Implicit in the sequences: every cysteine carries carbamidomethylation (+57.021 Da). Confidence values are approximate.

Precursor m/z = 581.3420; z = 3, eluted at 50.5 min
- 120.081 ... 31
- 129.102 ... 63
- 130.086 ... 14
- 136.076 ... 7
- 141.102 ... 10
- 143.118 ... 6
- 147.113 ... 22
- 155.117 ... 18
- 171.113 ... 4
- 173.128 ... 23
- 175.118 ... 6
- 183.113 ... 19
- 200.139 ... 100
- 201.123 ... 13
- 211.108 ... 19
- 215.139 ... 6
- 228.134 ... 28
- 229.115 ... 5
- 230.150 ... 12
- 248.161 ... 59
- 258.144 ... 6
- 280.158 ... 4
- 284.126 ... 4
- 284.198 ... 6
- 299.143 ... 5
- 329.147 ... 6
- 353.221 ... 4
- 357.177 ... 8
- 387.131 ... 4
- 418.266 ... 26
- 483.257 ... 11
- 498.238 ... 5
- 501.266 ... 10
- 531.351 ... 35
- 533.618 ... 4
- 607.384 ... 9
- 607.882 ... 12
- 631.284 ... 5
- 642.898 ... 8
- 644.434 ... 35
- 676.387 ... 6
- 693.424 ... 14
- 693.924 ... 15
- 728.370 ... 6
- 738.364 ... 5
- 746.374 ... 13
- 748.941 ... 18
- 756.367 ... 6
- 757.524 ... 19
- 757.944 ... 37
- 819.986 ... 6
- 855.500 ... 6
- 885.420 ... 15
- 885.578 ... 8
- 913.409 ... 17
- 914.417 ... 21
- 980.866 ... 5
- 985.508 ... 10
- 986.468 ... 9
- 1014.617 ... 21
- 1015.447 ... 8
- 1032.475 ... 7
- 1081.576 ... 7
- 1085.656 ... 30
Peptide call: NLETAKAEQIILGITK
Reliability: high, 99%
Chemical formula: C77H136N20O25
Precursor mass error: +3.2 ppm
Matched intensity: 66%
Bond coverage: 13 of 15
From protein: DNA-directed RNA polymerase subunit beta' (rpoC, B0MHE6)
Protein's organism: Anaerostipes caccae
Neutral mass: 1741.004 Da
Residues whose order the peaks leave open: N1-L2, G13-I14
Identified fragments: a2 (200.139); y1-H2O (129.102); y2 (248.161); y14++ (757.944); y6 (644.434); y5 (531.351); y10 (1085.656); b2 (228.134); y4 (418.266); y1 (147.113); y9 (1014.617); b2-NH3 (211.108); y7 (757.524); y14-H2O++ (748.941); y13++ iso1 (693.924); y13++ (693.424); y1-NH3 (130.086); y4-NH3++ (201.123); y2-H2O (230.150); y11++ iso1 (607.882); y11++ (607.384); y8 (885.578); b3 (357.177); y12++ (642.898); internal-ILG (284.198); internal-LG-CO (143.118); internal-AEQ (329.147); internal-IT (215.139); internal-LG (171.113)

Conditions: Species listed for the study: Anaerostipes caccae and Pseudoramibacter alactolyticus. The digest was prepared with trypsin. Run on Q Exactive, fragmented with HCD.